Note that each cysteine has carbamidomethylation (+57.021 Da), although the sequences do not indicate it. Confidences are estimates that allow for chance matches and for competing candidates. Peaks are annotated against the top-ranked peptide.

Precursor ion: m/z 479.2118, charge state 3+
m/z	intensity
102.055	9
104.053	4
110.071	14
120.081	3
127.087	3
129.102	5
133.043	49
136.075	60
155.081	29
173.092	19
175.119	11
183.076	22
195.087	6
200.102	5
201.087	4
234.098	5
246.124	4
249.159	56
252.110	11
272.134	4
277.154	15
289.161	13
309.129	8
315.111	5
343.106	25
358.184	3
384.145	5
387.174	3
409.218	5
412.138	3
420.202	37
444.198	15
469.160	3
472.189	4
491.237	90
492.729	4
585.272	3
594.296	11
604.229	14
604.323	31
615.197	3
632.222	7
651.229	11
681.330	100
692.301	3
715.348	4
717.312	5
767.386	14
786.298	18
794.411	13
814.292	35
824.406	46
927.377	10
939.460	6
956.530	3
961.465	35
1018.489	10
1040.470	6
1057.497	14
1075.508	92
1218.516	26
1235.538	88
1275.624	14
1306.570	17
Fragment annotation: y1 +R = 175.12, y2 +N = 289.16, y3 +M = 420.20, y4 +A = 491.24, y4(2+) = 246.12, y5 +L = 604.32, y6 +Y = 767.39, y7 +G = 824.41, y8 +H = 961.47, y9 +G = 1018.49, y10 +G = 1075.51, y11 +C = 1235.54, y12 +A = 1306.57, b2 +EA = 201.09, y2-NH3 = 272.13, y11-NH3 = 1218.52, b2-H2O = 183.08, b3-H2O = 343.11, b7-H2O = 651.23, b8-H2O = 814.29, b9-H2O = 927.38, a1 = 102.06, a2 = 173.09, int GH = 195.09, int YL-CO = 249.16, int GGH = 252.11, int YL = 277.15, int GGHG = 309.13, int CGGH = 412.14, immonium M = 104.05, immonium H = 110.07, immonium C(cam) = 133.04, immonium Y = 136.08
Top hit: EACGGHGYLAMNR (confidence 0.99)
Modifications: only the fixed ones | Matched intensity: 73% | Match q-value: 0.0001 | Protein: Peroxisomal acyl-coenzyme A oxidase 3 (ACOX3, O15254) | Organism: Homo sapiens | Measured neutral mass: 1434.614 Da

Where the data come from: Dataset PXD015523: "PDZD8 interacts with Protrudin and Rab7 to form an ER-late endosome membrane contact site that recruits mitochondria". The origin of the sample is Homo sapiens. The study identifies interaction partners of the ER protein PDZD8 and of Protrudin (ZFYVE27) to characterise an ER–late endosome membrane contact site. Endogenous proteins were immunoprecipitated from crosslinked HCT116 cells with anti-PDZD8 or anti-Protrudin antibodies, or without antibody as control, in three biological replicates each, and analysed by label-free mass spectrometry. Sample conditions: strain: HCT116; material: cells; treatment: DSP crosslinking; extract: immunoprecipitation, on-bead tryptic digest. Digest: trypsin. These spectra were measured on Q Exactive Plus. Processing: isotope clusters collapsed and converted to charge 1; other peaks left as measured.